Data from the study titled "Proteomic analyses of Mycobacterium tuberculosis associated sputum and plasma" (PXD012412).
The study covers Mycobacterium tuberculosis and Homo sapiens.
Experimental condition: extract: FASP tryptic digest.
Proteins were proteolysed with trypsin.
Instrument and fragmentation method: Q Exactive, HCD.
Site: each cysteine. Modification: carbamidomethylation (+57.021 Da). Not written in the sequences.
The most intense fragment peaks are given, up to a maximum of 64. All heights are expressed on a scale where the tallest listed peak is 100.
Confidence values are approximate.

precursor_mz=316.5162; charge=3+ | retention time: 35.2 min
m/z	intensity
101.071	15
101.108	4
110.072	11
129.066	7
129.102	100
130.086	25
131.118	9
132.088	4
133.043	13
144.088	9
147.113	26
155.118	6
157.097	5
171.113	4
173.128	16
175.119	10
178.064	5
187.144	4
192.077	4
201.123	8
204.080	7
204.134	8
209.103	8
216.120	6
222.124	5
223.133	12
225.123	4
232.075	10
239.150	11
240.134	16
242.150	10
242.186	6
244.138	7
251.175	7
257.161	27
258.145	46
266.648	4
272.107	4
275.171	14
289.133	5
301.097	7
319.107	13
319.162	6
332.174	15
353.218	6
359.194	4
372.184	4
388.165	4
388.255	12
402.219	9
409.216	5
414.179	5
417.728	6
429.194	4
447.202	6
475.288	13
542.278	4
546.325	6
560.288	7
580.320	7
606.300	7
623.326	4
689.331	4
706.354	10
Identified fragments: 147.113 [y1 +K], 275.171 [y2 +Q], 388.255 [y3 +L], 475.288 [y4 +S], 546.325 [y5 +A], 706.354 [y6 +C], 417.728 [y7^2 +K], 242.186 [b2 +LK], 402.219 [b3 +C], 560.288 [b5 +AS], 129.102 [y1-H2O], 130.086 [y1-NH3], 257.161 [y2-H2O], 258.145 [y2-NH3], 689.331 [y6-NH3], 409.216 [y7-NH3^2], 542.278 [b5-H2O], 301.097 [internal-CAS-H2O], 319.107 [internal-CAS], 447.202 [internal-KCAS], 101.071 [Imm-Q], 101.108 [Imm-K], 133.043 [Imm-C(cam)]
Interpretation: LKCASLQK [99%]
Chemical formula: C40H74N12O12S | Monoisotopic mass: 946.5270 Da | Precursor error: -0.2 ppm | Explained intensity: 56% | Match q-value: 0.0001 | Order not fixed by the main ion series: none